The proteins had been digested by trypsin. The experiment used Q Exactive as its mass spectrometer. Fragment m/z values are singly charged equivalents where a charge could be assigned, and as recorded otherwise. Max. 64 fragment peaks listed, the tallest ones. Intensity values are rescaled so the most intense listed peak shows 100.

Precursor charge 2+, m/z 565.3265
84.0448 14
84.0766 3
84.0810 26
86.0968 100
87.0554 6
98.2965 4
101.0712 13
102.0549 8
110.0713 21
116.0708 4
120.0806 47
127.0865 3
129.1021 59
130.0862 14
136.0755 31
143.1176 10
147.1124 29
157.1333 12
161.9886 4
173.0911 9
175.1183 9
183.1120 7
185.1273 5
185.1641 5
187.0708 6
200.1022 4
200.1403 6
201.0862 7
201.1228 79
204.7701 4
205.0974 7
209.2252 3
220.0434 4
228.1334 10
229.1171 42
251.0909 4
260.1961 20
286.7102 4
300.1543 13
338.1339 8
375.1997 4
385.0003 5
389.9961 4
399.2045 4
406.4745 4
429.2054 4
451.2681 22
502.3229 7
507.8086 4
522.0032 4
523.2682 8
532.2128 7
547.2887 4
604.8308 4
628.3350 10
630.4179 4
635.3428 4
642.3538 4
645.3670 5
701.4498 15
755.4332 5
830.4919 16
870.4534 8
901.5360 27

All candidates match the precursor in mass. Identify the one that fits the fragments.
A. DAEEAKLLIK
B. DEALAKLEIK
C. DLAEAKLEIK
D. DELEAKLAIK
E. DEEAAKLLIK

Option C. The number of matched b and y ions is 5 for A, 9 for B, 14 for C, 5 for D and 4 for E.

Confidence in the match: 99%
Ion assignments:
- immonium L/I, 86.0968
- a2, 201.1228
- y1-H2O, 129.1021
- b2, 229.1171
- y1, 147.1124
- y8, 901.5360
- immonium K-NH3, 84.0810
- y8^2+, 451.2681
- y2, 260.1961
- y7, 830.4919
- y6, 701.4498
- y1-NH3, 130.0862
- immonium E-H2O, 84.0448
- b3, 300.1543
- internal-LA-CO, 157.1333
- b6, 628.3350
- internal-AE-CO, 173.0911
- b8, 870.4534
- immonium E, 102.0549
- y4, 502.3229
- internal-AE, 201.0862
- internal-AK, 200.1403
- internal-LA, 185.1273
- y9^2+, 507.8086
- y5, 630.4179
- b4, 429.2054